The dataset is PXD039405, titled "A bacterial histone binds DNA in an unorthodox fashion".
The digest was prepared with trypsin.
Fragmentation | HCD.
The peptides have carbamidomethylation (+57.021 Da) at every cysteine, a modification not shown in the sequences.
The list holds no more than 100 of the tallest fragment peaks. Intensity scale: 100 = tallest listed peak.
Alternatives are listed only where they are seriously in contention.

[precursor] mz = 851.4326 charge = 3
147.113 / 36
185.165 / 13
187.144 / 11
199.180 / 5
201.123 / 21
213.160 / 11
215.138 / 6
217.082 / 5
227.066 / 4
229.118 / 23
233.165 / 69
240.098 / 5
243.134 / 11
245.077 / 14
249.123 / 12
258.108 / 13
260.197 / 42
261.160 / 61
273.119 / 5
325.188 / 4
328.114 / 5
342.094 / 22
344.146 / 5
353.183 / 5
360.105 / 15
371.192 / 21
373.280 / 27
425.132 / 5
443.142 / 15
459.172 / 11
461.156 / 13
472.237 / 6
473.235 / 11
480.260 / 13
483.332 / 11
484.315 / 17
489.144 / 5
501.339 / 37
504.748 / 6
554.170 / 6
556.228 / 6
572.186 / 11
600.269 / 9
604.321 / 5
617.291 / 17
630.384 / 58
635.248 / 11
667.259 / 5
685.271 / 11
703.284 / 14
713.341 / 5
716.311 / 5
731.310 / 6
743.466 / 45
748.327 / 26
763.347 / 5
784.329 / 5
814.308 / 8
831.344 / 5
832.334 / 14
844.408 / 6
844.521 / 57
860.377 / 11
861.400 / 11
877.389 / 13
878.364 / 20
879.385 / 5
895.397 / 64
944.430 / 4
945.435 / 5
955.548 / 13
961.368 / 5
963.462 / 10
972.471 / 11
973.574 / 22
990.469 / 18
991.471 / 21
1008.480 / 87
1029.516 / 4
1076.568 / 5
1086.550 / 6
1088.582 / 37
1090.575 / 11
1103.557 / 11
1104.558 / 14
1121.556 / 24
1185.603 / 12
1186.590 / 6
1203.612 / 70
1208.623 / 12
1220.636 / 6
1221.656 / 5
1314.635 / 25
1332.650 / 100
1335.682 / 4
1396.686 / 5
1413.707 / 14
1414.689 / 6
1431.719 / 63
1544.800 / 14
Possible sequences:
1) IFMGSSTGNLLVEDDETLEQILK | 99%
Chemical formula: C111H182N26O40S | Mass error: +1.3 ppm | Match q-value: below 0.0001 | From protein: Dihydroorotase (B9G79_05850, A0A1Z3N6M5) | Protein positions: 157-179 | Protein's organism: Bdellovibrio bacteriovorus | Measured neutral mass: 2551.276 Da | Stretches of unproven order: I1-F2, M3-N9, D15-T17
Peak assignments: y1 = 147.113, y2 = 260.197, y3 = 373.280, y3^2 = 187.144, y4 = 501.339, y5 = 630.384, y6 = 743.466, y9 = 1088.582, y10 = 1203.612, y11 = 1332.650, y12 = 1431.719, y13 = 1544.800, b2 = 261.160, b9 = 895.397, b10 = 1008.480, b11 = 1121.556, b12 = 1220.636, y4-18 = 483.332, y4-17 = 484.315, y8-18 = 955.548, y10-18 = 1185.603, y10-17 = 1186.590, y11-18 = 1314.635, y12-18 = 1413.707, y12-17 = 1414.689, b8-18 = 763.347, b9-18 = 877.389, b9-17 = 878.364, b10-18 = 990.469, b11-18 = 1103.557, a2 = 233.165, internal LV-28 = 185.165, internal VE-28 = 201.123, internal LV = 213.160, internal TL = 215.138, internal ED-28 = 217.082, internal ED-18 = 227.066, internal VE = 229.118, internal EQ-18 = 240.098, internal LE = 243.134, internal ED = 245.077, internal EQ = 258.108, internal TGN = 273.119, internal EDD-18 = 342.094, internal VED = 344.146, internal LEQ-18 = 353.183, internal EDD = 360.105, internal LEQ = 371.192, internal VEDD = 459.172, internal TLEQ = 472.237, internal EDDE = 489.144, b10-18+i = 991.471, b11-18+i = 1104.558